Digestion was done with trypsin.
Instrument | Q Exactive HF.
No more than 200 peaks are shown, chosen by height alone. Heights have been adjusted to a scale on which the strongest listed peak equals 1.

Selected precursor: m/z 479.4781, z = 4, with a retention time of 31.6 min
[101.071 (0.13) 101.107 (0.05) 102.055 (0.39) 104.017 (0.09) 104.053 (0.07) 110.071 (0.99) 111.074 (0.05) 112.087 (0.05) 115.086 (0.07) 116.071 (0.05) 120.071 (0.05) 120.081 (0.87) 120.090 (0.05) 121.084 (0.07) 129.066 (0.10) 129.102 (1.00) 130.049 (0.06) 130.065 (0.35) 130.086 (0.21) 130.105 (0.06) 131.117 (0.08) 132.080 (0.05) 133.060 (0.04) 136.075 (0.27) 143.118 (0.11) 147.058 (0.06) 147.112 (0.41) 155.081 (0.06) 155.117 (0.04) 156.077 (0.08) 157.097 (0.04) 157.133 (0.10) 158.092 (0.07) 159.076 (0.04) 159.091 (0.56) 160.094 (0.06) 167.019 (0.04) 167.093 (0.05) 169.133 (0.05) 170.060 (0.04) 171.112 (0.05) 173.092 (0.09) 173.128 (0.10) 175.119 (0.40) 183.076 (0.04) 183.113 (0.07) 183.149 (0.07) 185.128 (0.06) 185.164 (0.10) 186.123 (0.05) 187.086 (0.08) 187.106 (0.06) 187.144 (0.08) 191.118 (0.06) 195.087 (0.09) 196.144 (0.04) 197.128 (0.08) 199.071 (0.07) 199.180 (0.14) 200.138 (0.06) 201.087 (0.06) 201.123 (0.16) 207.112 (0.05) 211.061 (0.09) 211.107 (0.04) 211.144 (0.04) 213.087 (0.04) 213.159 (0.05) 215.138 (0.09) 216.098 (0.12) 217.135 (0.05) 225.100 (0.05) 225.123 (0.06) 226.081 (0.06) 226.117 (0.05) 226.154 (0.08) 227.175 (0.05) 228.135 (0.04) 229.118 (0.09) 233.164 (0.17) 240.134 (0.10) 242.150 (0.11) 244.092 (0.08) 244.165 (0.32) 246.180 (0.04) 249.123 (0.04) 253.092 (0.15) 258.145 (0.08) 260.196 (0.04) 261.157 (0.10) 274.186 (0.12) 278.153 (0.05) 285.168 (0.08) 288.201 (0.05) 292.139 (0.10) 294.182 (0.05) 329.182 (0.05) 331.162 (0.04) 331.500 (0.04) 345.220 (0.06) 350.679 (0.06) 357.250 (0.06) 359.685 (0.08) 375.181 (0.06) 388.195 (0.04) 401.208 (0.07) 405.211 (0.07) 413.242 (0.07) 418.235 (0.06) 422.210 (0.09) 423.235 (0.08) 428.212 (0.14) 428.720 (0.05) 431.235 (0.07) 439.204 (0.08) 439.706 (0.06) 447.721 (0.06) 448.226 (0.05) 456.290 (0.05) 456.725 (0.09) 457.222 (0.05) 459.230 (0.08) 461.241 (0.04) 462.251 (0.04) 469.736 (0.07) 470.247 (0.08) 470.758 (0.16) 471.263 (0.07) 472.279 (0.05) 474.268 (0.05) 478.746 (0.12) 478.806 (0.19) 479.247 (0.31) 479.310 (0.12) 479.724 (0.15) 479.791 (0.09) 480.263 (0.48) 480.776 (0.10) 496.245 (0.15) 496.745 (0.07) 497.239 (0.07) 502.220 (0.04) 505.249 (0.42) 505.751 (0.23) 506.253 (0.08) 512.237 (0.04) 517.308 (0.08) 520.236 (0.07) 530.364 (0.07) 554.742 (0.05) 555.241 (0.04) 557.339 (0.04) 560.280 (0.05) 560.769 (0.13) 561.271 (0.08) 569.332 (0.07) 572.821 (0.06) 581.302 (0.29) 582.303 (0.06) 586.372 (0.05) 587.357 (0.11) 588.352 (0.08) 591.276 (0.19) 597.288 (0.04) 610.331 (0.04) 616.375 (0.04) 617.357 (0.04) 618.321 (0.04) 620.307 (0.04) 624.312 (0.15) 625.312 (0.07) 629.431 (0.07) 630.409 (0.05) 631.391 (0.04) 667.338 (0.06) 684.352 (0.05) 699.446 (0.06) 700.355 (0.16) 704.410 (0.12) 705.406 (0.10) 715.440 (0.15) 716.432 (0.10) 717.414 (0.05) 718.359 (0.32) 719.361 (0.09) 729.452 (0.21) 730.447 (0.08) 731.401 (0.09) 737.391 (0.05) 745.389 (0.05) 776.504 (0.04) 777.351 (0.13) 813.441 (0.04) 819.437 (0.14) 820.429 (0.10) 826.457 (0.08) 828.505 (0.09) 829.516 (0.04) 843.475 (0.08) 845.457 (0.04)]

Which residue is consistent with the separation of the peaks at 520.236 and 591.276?
It works out to 71.040, which fits alanine (A) (residue mass 71.037).

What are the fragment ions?
175.119  y1
423.235  y3
581.302  y5
718.359  y6
359.685  y6(2+)
428.212  y7(2+)
456.725  y8(2+)
505.249  y9(2+)
258.145  b2
405.211  b3
520.236  b4
591.276  b5
777.351  b6
502.220  b8(2+)
158.092  y1-NH3
462.251  y4-H2O
700.355  y6-H2O
350.679  y6-H2O(2+)
447.721  y8-H2O(2+)
496.245  y9-H2O(2+)
560.769  y10-H2O(2+)
240.134  b2-H2O
101.107  a1
292.139  internal PGH
102.055  imm. E
110.071  imm. H
112.087  imm. R-NH3
120.081  imm. F
159.091  imm. W
111.074  imm. H iso1
121.084  imm. F iso1
160.094  imm. W iso1
448.226  y8-H2O(2+) iso1
496.745  y9-H2O(2+) iso1
505.751  y9(2+) iso1
506.253  y9(2+) iso2
561.271  y10-H2O(2+) iso1
582.303  y5 iso1
719.361  y6 iso1

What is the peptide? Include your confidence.
- KEFDAWEPGHHTGTFR: firm, 99%

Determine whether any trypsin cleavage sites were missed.
Count: 1. Location: after K1.

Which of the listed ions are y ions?
y1, y3, y5, y6, y7, y8 and y9.

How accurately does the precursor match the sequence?
Theoretical m/z 479.4775; mass error +1.3 ppm.

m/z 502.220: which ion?
At m/z 502.220: b8(2+), corresponding to the first 8 residues (KEFDAWEP), charge 2+.